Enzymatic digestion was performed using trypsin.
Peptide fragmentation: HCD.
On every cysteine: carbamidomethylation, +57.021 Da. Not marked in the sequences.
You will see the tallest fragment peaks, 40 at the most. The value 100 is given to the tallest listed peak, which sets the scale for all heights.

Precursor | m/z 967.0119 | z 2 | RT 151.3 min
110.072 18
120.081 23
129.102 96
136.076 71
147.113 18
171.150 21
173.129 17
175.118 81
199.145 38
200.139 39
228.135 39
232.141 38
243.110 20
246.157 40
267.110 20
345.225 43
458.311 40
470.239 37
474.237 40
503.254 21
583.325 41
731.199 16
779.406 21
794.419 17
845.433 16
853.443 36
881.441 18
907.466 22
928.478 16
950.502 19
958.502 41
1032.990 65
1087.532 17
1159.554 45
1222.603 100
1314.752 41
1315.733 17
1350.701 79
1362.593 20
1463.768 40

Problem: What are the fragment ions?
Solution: 175.118: y1 | 246.157: y2 | 503.254: y4 | 779.406: y6 | 907.466: y7 | 1222.603: y10 | 1350.701: y11 | 1463.768: y12 | 853.443: y14(2+) | 228.135: b2 | 470.239: b4 | 583.325: b5 | 200.139: a2 | 958.502: precursor-NH3(2+) | 243.110: int NQ | 136.076: Y immonium

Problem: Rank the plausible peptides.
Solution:
#1 NINQLKSEVQYIQEAR: 0.99

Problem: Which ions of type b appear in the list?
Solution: b2, b4 and b5.

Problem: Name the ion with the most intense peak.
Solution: The signal at m/z 1222.603 corresponds to y10, namely the last 10 residues (SEVQYIQEAR), charge 1+.

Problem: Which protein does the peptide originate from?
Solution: Tuftelin (TUFT1, Q9NNX1), residues 95 to 110.